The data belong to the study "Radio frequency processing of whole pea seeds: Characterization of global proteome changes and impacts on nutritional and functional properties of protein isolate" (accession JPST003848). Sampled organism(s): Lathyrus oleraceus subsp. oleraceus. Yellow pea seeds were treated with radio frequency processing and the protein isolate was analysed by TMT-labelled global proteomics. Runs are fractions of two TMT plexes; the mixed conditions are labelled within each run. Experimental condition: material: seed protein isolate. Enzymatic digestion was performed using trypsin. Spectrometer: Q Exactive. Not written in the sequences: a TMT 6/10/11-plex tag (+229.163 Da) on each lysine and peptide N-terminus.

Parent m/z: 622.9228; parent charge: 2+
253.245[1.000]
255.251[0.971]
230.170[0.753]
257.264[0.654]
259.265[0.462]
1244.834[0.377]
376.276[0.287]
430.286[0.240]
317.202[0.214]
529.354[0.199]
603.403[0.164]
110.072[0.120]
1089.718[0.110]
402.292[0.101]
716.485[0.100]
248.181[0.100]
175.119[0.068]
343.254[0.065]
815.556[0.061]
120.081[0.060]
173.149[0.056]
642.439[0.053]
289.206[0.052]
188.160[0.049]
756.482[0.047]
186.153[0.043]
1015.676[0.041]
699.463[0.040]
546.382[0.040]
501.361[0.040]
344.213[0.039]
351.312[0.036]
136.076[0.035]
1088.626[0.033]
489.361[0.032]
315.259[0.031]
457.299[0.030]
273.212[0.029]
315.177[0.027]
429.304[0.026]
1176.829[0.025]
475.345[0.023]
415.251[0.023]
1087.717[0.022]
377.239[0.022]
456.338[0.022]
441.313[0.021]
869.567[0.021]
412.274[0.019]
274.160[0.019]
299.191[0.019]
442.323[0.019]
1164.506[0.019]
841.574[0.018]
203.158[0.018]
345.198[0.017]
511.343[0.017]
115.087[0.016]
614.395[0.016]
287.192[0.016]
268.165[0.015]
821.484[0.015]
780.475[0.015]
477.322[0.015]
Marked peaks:
376.276,y1
489.361,y2
716.485,y4
815.556,y5
317.202,b1
430.286,b2
529.354,b3
756.482,b5
869.567,b6
699.463,y4-NH3
412.274,b2-H2O
511.343,b3-H2O
289.206,a1
402.292,a2
501.361,a3
841.574,a6
1244.834,prec
230.170,cleaved tag
Peptide candidates: {"SIVQVLK": 0.35, "SLVLGGLK": 0.20}